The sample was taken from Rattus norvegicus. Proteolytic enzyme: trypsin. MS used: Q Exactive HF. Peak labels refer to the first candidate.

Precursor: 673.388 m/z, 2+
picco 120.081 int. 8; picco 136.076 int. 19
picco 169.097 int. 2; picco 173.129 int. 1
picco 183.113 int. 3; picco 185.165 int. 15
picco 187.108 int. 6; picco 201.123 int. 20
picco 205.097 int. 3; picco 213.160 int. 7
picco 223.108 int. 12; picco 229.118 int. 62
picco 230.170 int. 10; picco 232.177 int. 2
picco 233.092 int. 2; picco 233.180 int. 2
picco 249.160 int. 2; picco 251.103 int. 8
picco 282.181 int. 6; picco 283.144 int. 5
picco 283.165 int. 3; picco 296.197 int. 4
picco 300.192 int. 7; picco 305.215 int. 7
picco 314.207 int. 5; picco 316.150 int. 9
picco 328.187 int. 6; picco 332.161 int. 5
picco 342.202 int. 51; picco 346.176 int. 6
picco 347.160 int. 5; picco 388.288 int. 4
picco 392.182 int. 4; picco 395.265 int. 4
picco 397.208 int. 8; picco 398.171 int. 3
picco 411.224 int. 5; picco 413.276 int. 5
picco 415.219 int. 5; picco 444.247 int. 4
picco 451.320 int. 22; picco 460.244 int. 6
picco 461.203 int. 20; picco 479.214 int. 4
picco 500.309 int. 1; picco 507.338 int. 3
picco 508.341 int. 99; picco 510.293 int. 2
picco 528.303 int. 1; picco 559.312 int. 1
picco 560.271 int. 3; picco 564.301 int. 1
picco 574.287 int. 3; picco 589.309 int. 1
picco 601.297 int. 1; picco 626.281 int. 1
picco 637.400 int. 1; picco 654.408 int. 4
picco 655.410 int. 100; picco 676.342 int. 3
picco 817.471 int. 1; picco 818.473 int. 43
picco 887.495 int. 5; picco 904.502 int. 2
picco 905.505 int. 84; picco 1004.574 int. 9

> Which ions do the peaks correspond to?
F immonium	120.08
Y immonium	136.08
internal VS-18	169.10
internal LV-28	185.17
internal VS	187.11
a2	201.12
internal FG	205.10
internal LV	213.16
internal SY-28	223.11
b2	229.12
internal SY-18	233.09
internal SY	251.10
internal LVS-18	282.18
internal LVS	300.19
cleaved tag	305.22
a3	314.21
internal DLV	328.19
b3	342.20
internal SYF	398.17
internal DLVS	415.22
y5-18(2+)	444.25
y1	451.32
a5	500.31
y2	508.34
b5-18	510.29
b5	528.30
y3-18	637.40
y3	655.41
y4	818.47
y5-18	887.50
y5	905.51
y6	1004.57

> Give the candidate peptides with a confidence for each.
LDLVSYFGK[+304.2071] (0.99)

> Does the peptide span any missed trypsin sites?
No.

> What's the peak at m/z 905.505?
m/z 905.505 = y5; the last 5 residues (SYFGK), charge 1+.

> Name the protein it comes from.
2',3'-cyclic-nucleotide 3'-phosphodiesterase (Cnp, P13233), residues 235 to 243.